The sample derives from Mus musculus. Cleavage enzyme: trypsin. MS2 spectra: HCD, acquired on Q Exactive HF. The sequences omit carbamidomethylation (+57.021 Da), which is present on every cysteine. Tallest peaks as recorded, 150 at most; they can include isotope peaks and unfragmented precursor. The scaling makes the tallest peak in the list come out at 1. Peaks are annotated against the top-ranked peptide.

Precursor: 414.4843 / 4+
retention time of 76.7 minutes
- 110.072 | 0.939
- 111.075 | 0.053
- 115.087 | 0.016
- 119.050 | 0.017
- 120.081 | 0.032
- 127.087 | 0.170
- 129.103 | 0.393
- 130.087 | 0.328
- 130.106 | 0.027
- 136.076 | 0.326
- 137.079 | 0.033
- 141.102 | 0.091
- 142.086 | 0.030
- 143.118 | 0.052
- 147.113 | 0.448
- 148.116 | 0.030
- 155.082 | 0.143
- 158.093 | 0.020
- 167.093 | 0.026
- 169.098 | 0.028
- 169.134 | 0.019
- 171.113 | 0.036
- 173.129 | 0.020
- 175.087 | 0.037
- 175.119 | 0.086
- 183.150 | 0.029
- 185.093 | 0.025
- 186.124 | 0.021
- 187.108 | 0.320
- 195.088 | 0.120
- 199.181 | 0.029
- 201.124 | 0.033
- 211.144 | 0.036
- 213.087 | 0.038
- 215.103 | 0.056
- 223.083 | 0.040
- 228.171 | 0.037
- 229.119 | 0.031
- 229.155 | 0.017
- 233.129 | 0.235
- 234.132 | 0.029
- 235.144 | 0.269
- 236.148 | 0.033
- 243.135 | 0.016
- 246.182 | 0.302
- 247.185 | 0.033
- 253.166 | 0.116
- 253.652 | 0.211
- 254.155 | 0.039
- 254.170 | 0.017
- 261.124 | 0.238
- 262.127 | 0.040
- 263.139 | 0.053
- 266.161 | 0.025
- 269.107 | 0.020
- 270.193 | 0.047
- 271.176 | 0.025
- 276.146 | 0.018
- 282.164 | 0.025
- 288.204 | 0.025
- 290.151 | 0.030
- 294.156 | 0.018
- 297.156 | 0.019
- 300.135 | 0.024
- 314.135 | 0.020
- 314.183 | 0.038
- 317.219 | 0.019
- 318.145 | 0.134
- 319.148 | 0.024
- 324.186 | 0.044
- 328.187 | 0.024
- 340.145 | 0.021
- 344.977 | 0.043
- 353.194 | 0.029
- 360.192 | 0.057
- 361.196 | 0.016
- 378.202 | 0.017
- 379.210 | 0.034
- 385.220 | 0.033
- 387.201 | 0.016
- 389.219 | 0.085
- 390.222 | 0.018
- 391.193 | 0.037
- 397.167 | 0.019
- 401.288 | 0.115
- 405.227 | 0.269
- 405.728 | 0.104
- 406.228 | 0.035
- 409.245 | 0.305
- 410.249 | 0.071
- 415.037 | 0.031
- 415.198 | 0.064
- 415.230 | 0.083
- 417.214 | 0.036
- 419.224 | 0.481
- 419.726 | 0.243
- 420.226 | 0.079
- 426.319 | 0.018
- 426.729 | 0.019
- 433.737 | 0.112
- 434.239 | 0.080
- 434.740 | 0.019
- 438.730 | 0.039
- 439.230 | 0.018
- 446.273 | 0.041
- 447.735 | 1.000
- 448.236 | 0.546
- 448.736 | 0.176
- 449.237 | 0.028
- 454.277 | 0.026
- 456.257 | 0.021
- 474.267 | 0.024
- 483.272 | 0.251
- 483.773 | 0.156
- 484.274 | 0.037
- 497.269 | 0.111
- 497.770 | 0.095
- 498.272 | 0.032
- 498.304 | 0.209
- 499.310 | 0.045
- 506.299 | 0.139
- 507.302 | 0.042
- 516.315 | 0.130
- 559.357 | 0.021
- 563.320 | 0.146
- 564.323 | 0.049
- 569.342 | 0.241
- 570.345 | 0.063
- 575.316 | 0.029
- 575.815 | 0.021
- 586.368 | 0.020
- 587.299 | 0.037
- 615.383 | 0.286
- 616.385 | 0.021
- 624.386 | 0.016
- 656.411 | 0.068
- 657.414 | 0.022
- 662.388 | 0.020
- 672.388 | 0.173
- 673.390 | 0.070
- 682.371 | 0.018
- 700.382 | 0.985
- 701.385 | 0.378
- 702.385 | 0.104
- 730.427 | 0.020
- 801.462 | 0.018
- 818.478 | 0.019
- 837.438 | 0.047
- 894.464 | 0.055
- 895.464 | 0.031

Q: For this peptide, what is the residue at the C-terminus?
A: K (lysine).

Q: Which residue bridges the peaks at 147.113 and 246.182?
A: A residue mass of 99.068, that of valine (V), matches the observed gap of 99.069.

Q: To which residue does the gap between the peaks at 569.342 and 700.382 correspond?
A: The observed gap, 131.040, agrees with the residue mass of methionine (M), 131.040.

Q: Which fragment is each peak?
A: {"147.11": "y1 +K", "246.18": "y2 +V", "409.25": "y3 +Y", "506.30": "y4 +P", "253.65": "y4++", "563.32": "y5 +G", "282.16": "y5++", "662.39": "y6 +V", "818.48": "y8 +GV", "270.19": "b2 +IR", "498.30": "b4 +ID", "569.34": "b5 +A", "700.38": "b6 +M", "837.44": "b7 +H", "419.22": "b7++", "894.46": "b8 +G", "447.74": "b8++", "497.27": "b9++ +V", "575.32": "b11++ +VG", "129.10": "y1-H2O", "130.09": "y1-NH3", "228.17": "y2-H2O", "229.16": "y2-NH3", "253.17": "b2-NH3", "127.09": "b2-NH3++", "682.37": "b6-H2O", "438.73": "b8-H2O++", "672.39": "a6", "155.08": "internal-GP", "167.09": "internal-HG-CO", "195.09": "internal-HG", "201.12": "internal-ID-CO", "229.12": "internal-ID", "233.13": "internal-PY-CO", "235.14": "internal-YV-CO", "261.12": "internal-PY", "263.14": "internal-YV", "269.11": "internal-MH", "294.16": "internal-HGV", "318.15": "internal-GPY", "340.15": "internal-AMH", "360.19": "internal-PYV", "385.22": "internal-RID", "397.17": "internal-AMHG", "417.21": "internal-VGPY", "456.26": "internal-RIDA", "110.07": "Imm-H", "136.08": "Imm-Y", "111.08": "Imm-H isotope", "130.11": "y1-H2O isotope", "137.08": "Imm-Y isotope", "148.12": "y1 isotope", "234.13": "internal-PY-CO isotope", "236.15": "internal-YV-CO isotope", "247.19": "y2 isotope", "254.16": "y4++ isotope", "254.17": "b2-NH3 isotope", "262.13": "internal-PY isotope", "319.15": "internal-GPY isotope", "361.20": "internal-PYV isotope", "410.25": "y3 isotope", "419.73": "b7++ isotope", "420.23": "b7++ 2nd isotope", "439.23": "b8-H2O++ isotope", "448.24": "b8++ isotope", "448.74": "b8++ 2nd isotope", "449.24": "b8++ 3rd isotope", "497.77": "b9++ isotope", "498.27": "b9++ 2nd isotope", "499.31": "b4 isotope", "507.30": "y4 isotope", "564.32": "y5 isotope", "570.35": "b5 isotope", "575.82": "b11++ isotope", "673.39": "a6 isotope", "701.39": "b6 isotope", "702.39": "b6 2nd isotope", "895.46": "b8 isotope"}

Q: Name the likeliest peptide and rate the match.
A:
* IRIDAMHGVVGPYVK (very strong)
Another precursor seems to contribute: LGLGTAYIHGIK (3+, m/z 414.91): b2 171.11, y3 317.22, y4 454.28, y6 730.43, y7 801.46